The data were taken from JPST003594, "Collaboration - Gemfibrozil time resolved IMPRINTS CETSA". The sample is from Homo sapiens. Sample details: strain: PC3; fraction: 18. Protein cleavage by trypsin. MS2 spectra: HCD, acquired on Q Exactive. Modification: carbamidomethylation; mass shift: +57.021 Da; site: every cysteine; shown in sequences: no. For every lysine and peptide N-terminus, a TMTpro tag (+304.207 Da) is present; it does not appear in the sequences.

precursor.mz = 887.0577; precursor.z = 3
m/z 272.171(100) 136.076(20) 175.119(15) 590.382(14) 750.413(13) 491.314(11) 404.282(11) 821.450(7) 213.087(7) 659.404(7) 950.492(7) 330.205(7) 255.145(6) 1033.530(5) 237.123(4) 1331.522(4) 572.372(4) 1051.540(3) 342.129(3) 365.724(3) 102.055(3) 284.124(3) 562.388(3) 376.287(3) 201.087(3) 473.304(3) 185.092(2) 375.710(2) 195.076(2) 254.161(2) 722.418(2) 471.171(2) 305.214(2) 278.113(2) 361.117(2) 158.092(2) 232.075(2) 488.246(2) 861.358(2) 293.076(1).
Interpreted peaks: 102.06 immonium E; 136.08 immonium Y; 158.09 y1-NH3; 175.12 y1; 185.09 internal PD-CO; 201.09 internal AE; 213.09 internal PD; 232.08 internal CA; 254.16 y2-H2O; 255.15 y2-NH3; 272.17 y2; 278.11 internal YN; 305.21 whole tag; 342.13 internal PDE; 361.12 internal CAE; 376.29 a1; 404.28 b1; 471.17 internal PDEE; 473.30 b2-H2O; 488.25 y4; 491.31 b2; 562.39 a3; 572.37 b3-H2O; 590.38 b3; 722.42 a4; 750.41 b4; 821.45 b5; 861.36 y7; 950.49 b6; 1033.53 b7-H2O; 1051.54 b7; 1331.52 y11
Candidates, best first:
1) VSVCAETYNPDEEEEDTDPR - 99%
Mods: only the fixed ones; Theoretical neutral mass: 2658.1564 Da; Precursor mass error: -1.9 ppm; Intensity explained: 90%; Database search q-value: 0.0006; Source protein: cAMP-dependent protein kinase type II-alpha regulatory subunit (PRKAR2A, P13861); Position in protein: 98-117; Protein's organism: Homo sapiens; Order taken from the database: Y8-N9, P10-E13, E14-D16, T17-D18